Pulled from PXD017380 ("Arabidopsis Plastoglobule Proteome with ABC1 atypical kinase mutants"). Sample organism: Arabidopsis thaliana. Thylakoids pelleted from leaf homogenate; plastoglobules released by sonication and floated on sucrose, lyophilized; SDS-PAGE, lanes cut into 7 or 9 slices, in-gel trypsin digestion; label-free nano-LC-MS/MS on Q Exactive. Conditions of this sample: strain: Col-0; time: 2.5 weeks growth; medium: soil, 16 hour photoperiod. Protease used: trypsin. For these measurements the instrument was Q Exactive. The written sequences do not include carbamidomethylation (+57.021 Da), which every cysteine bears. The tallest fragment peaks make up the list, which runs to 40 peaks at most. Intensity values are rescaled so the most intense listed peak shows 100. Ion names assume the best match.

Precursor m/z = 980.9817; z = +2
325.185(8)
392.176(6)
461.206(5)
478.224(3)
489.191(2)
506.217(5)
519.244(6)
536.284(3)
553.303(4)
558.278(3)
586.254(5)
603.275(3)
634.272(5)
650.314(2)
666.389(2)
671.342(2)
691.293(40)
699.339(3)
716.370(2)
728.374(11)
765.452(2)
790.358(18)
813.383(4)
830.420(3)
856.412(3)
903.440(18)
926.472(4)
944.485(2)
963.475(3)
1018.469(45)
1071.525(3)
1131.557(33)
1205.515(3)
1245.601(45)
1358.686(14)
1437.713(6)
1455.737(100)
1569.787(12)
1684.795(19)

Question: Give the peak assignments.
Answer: {"519.244": "y4", "634.272": "y5 +D", "691.293": "y6 +G", "790.358": "y7 +V", "903.440": "y8 +L", "1018.469": "y9 +D", "1131.557": "y10 +I", "1245.601": "y11 +N", "1358.686": "y12 +L", "1455.737": "y13 +P", "728.374": "y13 2+", "1569.787": "y14 +N", "1684.795": "y15 +D", "392.176": "b3 +YLD", "506.217": "b4 +N", "603.275": "b5 +P", "716.370": "b6 +L", "830.420": "b7 +N", "671.342": "y12-NH3 2+", "1437.713": "y13-H2O", "489.191": "b4-NH3", "586.254": "b5-NH3", "699.339": "b6-NH3", "813.383": "b7-NH3", "926.472": "b8-NH3", "553.303": "internal PLNID", "666.389": "internal PLNIDL"}

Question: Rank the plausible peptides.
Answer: YLDNPLNIDLVGDQDEK - confident

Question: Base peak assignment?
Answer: The signal at m/z 1455.737 is annotated y13: the last 13 residues (PLNIDLVGDQDEK), charge 1+.